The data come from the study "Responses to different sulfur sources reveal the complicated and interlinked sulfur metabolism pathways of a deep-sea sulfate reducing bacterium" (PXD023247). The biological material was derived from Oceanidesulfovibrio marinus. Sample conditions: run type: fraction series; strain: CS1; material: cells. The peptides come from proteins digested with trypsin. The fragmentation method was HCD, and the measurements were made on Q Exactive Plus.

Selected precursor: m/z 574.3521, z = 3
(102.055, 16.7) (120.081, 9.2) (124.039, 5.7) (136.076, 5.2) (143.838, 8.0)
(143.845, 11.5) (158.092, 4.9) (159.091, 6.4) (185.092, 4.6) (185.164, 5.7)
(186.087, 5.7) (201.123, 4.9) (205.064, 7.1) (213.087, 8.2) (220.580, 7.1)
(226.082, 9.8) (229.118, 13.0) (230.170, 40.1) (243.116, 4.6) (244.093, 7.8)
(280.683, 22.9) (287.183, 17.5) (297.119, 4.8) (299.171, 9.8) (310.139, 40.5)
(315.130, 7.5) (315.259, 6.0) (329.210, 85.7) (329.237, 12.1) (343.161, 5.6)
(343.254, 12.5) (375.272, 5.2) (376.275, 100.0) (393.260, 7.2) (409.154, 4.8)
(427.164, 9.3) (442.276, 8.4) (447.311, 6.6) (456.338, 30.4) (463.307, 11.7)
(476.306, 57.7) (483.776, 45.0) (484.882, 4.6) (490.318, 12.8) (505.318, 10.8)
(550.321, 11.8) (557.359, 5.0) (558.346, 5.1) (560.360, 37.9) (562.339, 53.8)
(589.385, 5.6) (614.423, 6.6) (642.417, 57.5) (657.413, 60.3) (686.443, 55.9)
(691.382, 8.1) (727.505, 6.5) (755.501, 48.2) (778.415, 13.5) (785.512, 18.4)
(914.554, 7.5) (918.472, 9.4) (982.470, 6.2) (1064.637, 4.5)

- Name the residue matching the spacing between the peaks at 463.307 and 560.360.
  Here the gap is 97.053, a match for proline (P) with its residue mass of 97.053.

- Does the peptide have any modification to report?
  Yes, the following: a TMT 6/10/11-plex tag on the N-terminus and a TMT 6/10/11-plex tag on K11.

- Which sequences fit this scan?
    [+229.1629]-ILWLPPDPPSK[+229.1629]	99%

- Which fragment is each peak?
  159.091 (Imm-W), 185.092 (int PS), 213.087 (int PD), 230.170 (tag ion), 280.683 (y3^2+), 310.139 (int PPD), 315.259 (a1), 329.210 (y4^2+), 343.254 (b1), 376.275 (y1), 456.338 (b2), 463.307 (y2), 483.776 (y7^2+), 560.360 (y3), 614.423 (a3), 642.417 (b3), 657.413 (y4), 727.505 (a4), 755.501 (b4), 1064.637 (b7)
Another precursor seems to contribute: [+229.1629]-VFPIVENALVGM[+15.9949]SEGEK[+229.1629], 4+, precursor 574.07. Ions: 476.306 (b2), 505.318 (y2), 562.339 (y3), 686.443 (b4), 691.382 (y4), 778.415 (y5), 785.512 (b5), 914.554 (b6), 982.470 (y7)